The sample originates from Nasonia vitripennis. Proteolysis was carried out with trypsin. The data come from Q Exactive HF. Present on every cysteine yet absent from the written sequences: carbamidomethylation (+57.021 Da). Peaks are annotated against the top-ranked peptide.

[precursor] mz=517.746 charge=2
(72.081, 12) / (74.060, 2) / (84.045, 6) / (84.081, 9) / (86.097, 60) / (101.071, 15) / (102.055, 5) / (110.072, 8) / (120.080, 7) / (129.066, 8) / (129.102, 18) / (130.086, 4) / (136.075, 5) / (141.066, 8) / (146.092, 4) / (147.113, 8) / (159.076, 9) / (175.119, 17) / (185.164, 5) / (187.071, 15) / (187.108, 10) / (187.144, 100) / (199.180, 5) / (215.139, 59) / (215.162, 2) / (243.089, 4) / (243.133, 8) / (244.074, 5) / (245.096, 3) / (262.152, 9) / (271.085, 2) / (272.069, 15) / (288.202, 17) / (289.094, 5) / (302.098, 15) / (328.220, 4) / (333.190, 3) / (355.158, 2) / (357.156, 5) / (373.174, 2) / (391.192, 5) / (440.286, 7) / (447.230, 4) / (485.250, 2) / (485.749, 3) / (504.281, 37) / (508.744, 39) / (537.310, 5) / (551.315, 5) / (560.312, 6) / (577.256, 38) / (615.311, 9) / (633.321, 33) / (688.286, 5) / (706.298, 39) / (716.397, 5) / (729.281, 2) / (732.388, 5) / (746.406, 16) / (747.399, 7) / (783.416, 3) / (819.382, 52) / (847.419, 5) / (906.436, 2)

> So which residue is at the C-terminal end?
R = arginine.

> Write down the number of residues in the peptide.
8 residues in total.

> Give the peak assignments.
175.119 y1+ +R; 288.202 y2+ +I; 504.281 y4+ +SE; 633.321 y5+ +E; 746.406 y6+ +I; 906.436 y7+ +C; 289.094 b2+ +QC; 615.311 y5-H2O+; 271.085 b2-H2O+; 272.069 b2-NH3+; 729.281 b6-H2O+; 101.071 a1+; 508.744 precursor-H2O++; 84.045 imm E-H2O; 86.097 imm L/I; 102.055 imm E

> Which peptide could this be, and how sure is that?
QCIESEIR
Certainty: 90%
Apparently also in the isolation window: TLLEGEESR/2 at m/z 517.26, with 215.139 b2+; 262.152 y2+; 328.220 b3+; 391.192 y3+; 577.256 y5+; 706.298 y6+; 819.382 y7+